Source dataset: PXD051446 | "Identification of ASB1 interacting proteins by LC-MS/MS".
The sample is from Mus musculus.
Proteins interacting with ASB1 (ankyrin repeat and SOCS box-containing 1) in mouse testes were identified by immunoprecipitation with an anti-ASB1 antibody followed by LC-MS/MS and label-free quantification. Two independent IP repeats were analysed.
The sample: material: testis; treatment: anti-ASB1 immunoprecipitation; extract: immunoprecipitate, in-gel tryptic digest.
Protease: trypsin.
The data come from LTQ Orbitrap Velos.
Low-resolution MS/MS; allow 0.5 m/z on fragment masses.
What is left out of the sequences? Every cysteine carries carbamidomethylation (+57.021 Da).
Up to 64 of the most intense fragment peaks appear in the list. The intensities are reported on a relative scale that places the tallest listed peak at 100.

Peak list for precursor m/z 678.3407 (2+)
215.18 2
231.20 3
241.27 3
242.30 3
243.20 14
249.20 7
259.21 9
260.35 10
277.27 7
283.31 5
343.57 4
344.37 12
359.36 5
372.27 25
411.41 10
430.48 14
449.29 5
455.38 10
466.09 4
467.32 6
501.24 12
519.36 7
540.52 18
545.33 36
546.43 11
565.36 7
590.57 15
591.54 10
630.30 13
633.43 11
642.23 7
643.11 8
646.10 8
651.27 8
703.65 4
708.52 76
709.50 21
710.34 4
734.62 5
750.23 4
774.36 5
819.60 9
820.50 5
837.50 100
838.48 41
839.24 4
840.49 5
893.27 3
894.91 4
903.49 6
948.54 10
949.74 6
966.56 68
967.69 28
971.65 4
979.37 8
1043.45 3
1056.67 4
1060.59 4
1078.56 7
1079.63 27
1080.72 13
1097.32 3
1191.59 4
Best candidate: EFLEEYDAVLK
Match probability: 0.99
Runners-up: none
Mods: none | Calculated monoisotopic mass: 1354.6656 Da | Error: +0.9 ppm | Intensity explained: 74% | Bond coverage: 8 of 10 | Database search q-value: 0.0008 | Organism: Mus musculus | Stretches of unproven order: E1-F2, L10-K11
Peak identities: 243.20 -> y2-17, 249.20 -> a2, 259.21 -> b2-18, 260.35 -> y2, 277.27 -> b2, 359.36 -> y3, 372.27 -> b3-18, 430.48 -> y4, 501.24 -> b4-18, 519.36 -> b4, 540.52 -> y9^2+, 545.33 -> y5, 546.43 -> y5 13C, 630.30 -> b5-18, 708.52 -> y6, 709.50 -> y6 13C, 819.60 -> y7-18, 837.50 -> y7, 838.48 -> y7 13C, 948.54 -> y8-18, 966.56 -> y8, 967.69 -> y8 13C, 979.37 -> b8-18, 1078.56 -> b9-18, 1079.63 -> y9, 1080.72 -> y9 13C, 1191.59 -> b10-18